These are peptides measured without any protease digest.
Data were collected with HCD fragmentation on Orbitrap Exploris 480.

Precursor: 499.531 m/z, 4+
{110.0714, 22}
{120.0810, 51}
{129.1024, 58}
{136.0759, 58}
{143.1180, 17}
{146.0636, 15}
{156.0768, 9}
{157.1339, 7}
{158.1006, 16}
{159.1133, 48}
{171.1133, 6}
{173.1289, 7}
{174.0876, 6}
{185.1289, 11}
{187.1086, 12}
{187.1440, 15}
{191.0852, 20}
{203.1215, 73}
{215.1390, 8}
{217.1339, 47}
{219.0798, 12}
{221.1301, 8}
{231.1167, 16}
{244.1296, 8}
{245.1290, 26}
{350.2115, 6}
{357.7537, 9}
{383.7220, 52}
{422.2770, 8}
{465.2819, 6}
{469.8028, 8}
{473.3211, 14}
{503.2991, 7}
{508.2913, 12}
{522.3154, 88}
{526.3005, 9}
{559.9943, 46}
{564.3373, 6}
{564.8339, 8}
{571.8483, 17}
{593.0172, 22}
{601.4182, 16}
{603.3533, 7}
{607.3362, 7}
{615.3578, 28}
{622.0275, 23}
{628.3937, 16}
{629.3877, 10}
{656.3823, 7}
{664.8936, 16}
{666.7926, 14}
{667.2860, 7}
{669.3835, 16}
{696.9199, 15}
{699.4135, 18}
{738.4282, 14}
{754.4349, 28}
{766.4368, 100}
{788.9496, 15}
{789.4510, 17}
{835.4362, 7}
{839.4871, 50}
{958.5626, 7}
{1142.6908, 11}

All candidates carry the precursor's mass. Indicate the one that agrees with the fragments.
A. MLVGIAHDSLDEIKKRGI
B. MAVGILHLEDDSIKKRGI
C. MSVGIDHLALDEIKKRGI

C.

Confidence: 0.99
Labelled peaks:
  473.3211 y4
  601.4182 y5
  357.7537 y6²⁺
  422.2770 y7²⁺
  958.5626 y8
  1142.6908 y10
  571.8483 y10²⁺
  628.3937 y11²⁺
  696.9199 y12²⁺
  754.4349 y13²⁺
  839.4871 y15²⁺
  559.9943 y15³⁺
  593.0172 y16³⁺
  622.0275 y17³⁺
  219.0798 b2
  171.1133 y2-H2O
  191.0852 a2
  244.1296 int(SVG)
  110.0714 immonium H